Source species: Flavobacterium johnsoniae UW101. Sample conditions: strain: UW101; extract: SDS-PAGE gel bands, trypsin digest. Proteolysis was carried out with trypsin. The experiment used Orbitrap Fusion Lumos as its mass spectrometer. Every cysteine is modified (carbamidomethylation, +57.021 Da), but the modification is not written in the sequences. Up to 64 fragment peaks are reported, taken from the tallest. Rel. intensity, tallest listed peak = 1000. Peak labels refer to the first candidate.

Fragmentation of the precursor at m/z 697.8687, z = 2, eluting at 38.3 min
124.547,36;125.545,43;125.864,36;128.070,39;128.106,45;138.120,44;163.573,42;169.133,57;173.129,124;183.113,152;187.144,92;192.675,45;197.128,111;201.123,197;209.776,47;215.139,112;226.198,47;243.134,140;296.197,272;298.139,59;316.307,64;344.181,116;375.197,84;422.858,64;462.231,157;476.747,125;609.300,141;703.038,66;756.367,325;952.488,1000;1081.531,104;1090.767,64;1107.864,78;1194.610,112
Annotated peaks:
375.197,y_4
462.231,y_5
609.300,y_6
756.367,y_7
952.488,y_9
476.747,y_9(2+)
1081.531,y_10
1194.610,y_11
201.123,b_2
183.113,b_2-18
296.197,b_3-18
173.129,a_2
169.133,internal PV-28
187.144,internal TL-28
197.128,internal PV
215.139,internal TL
243.134,internal LE
344.181,internal TLE
Candidate peptides:
1. VTLEPVFFSGGNK - 0.99
Share of listed intensity explained: 81%
Cleavages seen: 7 of 12
Protein: PKD domain containing protein (Fjoh_0603, A5FMD3)
Taxon: Flavobacterium johnsoniae
Measured neutral mass: 1393.723 Da
Order taken from the database: V1-T2, P5-V6, G10-K13